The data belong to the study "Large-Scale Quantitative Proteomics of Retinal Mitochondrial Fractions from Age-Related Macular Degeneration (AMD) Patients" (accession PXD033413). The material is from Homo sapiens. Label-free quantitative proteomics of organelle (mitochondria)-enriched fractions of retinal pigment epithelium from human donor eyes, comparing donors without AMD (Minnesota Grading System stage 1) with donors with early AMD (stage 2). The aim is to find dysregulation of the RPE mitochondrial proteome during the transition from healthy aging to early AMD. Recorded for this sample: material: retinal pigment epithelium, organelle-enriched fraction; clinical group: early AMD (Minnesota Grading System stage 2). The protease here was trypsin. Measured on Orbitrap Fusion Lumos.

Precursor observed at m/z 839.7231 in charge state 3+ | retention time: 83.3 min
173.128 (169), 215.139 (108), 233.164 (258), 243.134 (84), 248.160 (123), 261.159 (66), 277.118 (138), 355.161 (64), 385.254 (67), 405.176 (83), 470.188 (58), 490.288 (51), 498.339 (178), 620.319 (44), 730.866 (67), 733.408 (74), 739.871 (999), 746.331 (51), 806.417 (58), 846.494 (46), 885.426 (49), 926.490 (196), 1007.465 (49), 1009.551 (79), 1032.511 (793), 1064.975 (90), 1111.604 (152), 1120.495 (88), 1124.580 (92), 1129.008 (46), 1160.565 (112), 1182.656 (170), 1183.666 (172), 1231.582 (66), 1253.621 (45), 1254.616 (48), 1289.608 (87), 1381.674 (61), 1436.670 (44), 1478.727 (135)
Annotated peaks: 385.254 = y3, 498.339 = y4, 926.490 = y8, 1111.604 = y10, 1182.656 = y11, 885.426 = y16++, 1007.465 = y18++, 1064.975 = y19++, 1129.008 = y20++, 261.159 = b2, 1120.495 = y20-NH3++, 233.164 = a2, 1183.666 = y11 isotope
Proposed sequence: FLQDDEDDDELAGKSPEDLPLR, probability 0.90
Modified residues: none
Explained intensity: 30%
Cleavages seen: 9 of 21
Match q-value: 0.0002
Organism: Homo sapiens
Observed mass: 2516.147 Da
Residues the ladder does not order: F1-L2, D5-E6, D7-L11, G13-K14, S15-D18, P20-R22